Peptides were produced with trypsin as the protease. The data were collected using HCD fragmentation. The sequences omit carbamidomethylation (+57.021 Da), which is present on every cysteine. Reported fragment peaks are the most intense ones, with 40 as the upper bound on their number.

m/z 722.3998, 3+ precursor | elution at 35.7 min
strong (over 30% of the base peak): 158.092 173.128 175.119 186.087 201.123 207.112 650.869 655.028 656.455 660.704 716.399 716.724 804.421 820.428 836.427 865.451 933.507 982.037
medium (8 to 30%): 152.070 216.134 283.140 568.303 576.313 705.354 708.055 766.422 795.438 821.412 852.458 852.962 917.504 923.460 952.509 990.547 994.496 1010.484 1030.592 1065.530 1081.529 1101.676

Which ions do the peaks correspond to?
  158.092 a(2)
  173.128 internal LS-CO
  175.119 y(1)
  186.087 b(2)
  201.123 internal LS
  283.140 b(3)
  568.303 b(10)++
  576.313 y(5)
  650.869 y(11)++
  660.704 y(17)+++
  705.354 y(6)
  716.399 precursor-H2O+++
  716.724 precursor-NH3+++
  795.438 b(14)++
  804.421 y(7)
  852.458 b(15)++
  852.962 b(15)++ M+1
  865.451 b(8)
  917.504 y(8)
  933.507 y(16)-NH3++
  952.509 b(17)++
  982.037 y(17)-NH3++
  990.547 y(17)++
  1030.592 y(9)

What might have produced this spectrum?
  NAPPVRTENRLIVENLSSR (0.99)